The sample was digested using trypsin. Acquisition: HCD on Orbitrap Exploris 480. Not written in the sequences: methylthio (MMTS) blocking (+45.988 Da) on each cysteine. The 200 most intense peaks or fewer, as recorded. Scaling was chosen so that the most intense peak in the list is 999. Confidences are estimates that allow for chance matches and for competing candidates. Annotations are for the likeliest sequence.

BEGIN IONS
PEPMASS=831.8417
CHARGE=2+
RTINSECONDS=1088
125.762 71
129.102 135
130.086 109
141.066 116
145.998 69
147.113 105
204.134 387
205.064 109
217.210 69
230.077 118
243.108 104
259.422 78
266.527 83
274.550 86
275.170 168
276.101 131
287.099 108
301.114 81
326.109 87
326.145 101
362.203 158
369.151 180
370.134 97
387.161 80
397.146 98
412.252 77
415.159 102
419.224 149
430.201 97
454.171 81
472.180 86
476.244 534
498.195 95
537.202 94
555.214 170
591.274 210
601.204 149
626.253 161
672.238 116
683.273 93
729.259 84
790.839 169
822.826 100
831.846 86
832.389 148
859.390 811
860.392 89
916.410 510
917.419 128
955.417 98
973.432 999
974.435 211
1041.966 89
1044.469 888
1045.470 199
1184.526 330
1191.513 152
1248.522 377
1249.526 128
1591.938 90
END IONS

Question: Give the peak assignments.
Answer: y1 (147.11), y2 (204.13), y3 (275.17), y4 (362.20), y5 (419.22), y6 (476.24), y7 (591.27), y10 (859.39), y10(2+) (430.20), y11 (916.41), y12 (973.43), y13 (1044.47), y14 (1191.51), y15 (1248.52), b3 (230.08), b4 (287.10), b6 (415.16), b7 (472.18), y1-H2O (129.10), y1-NH3 (130.09), y12-H2O (955.42), y15-CH4SO (1184.53), b5-H2O (326.11), b6-H2O (397.15), b7-H2O (454.17), b8-CH4SO (555.21), b8-H2O (601.20), b9-CH4SO (626.25), b9-H2O (672.24), b10-CH4SO (683.27), b10-H2O (729.26), a6 (387.16), precursor-H2O(2+) (822.83), precursor(2+) (831.85), GM(+15.99) internal (205.06), GGAG internal (243.11), AGM(+15.99) internal (276.10), DGGA internal (301.11), GPGN internal (326.15), PGNDGG internal (498.20), y10 M+1 (860.39), y11 M+1 (917.42), y12 M+1 (974.44), y13 M+1 (1045.47), y15 M+1 (1249.53)

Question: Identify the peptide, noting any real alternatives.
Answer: GGDGGAGM(+15.99)AGGPGNDGGSAGK 0.99

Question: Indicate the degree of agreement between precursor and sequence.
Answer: Calc. m/z 831.8423, error -0.7 ppm.

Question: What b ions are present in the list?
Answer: b3, b4, b6 and b7.

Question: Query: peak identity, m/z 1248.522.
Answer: Ion y15 is the peak at m/z 1248.522: the last 15 residues (GMAGGPGNDGGSAGK), charge 1+.